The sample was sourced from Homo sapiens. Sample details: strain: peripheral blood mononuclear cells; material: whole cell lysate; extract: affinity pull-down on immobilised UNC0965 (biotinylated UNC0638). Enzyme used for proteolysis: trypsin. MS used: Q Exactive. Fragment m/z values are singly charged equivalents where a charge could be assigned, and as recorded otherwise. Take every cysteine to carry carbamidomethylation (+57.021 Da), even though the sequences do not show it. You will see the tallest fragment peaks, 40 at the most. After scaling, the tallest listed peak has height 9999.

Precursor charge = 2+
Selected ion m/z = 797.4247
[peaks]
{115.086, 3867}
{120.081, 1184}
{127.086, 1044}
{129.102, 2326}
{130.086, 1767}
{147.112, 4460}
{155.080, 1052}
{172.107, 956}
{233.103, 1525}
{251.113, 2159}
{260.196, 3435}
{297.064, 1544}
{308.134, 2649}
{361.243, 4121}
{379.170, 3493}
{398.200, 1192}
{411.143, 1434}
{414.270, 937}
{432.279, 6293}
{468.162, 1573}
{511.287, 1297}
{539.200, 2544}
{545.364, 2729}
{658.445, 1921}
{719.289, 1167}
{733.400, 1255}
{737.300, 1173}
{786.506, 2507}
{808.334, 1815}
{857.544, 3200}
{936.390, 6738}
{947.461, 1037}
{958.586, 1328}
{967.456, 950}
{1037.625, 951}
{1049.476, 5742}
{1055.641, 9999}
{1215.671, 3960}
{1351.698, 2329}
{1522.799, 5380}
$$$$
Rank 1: AGPH[Oxidation]CPTAQLIATLK - tentative; else AGP[Oxidation]HCPTAQLIATLK - speculative
Too few site-determining ions to place the modification firmly.
Neutral mass: 1592.835 Da
Explained peaks (top candidate):
m/z 147.112: y1
m/z 260.196: y2
m/z 361.243: y3
m/z 432.279: y4
m/z 545.364: y5
m/z 658.445: y6
m/z 786.506: y7
m/z 857.544: y8
m/z 958.586: y9
m/z 1055.641: y10
m/z 1215.671: y11
m/z 1522.799: y14
m/z 379.170: b4
m/z 539.200: b5
m/z 737.300: b7
m/z 808.334: b8
m/z 936.390: b9
m/z 1049.476: b10
m/z 129.102: y1-H2O
m/z 130.086: y1-NH3
m/z 414.270: y4-H2O
m/z 1037.625: y10-H2O
m/z 1351.698: y12-NH3
m/z 719.289: b7-H2O
m/z 127.086: int(GP-CO)
m/z 155.080: int(GP)
m/z 251.113: int(PH[Oxidation])
m/z 308.134: int(GPH[Oxidation])
m/z 398.200: int(PTAQ)
m/z 411.143: int(PH[Oxidation]C)
m/z 468.162: int(GPH[Oxidation]C)
m/z 511.287: int(PTAQL)